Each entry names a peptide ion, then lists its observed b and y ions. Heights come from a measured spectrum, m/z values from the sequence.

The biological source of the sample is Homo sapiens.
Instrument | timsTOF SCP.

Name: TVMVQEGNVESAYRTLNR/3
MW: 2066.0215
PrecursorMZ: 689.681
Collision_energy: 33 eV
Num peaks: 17
201.123 26 b2
289.162 23 y2
332.164 100 b3
402.246 20 y3
431.232 44 b4
447.251 57 y7^2+
490.767 59 y8^2+
503.294 33 y4
555.289 23 y9^2+
604.823 5 y10^2+
661.844 29 y11^2+
690.355 52 y12^2+
754.876 69 y13^2+
818.906 60 y14^2+
868.440 44 y15^2+
933.960 39 y16^2+
946.962 23 b17^2+

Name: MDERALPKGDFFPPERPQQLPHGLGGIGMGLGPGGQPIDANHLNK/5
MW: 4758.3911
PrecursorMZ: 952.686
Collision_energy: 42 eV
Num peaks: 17
406.206 50 y7^2+
511.275 34 y9^2+
511.299 24 y4
603.815 55 y11^2+
680.852 47 y13^2+
696.379 14 y6
704.340 69 b12^2+
709.363 52 y14^2+
716.340 36 b6
752.866 53 b13^2+
765.905 100 y15^2+
794.416 75 y16^2+
811.406 32 y7
924.490 29 y8
998.509 60 b9
1021.543 36 y9
1056.520 20 b18^2+

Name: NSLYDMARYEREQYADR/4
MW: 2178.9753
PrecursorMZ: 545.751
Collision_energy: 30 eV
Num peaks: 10
202.082 53 b2
361.183 55 y3
469.228 38 y7^2+
478.230 100 b4
652.305 7 y5
693.331 38 y10^2+
700.325 41 b11^2+
764.846 64 b12^2+
781.348 42 y6
1114.499 8 b9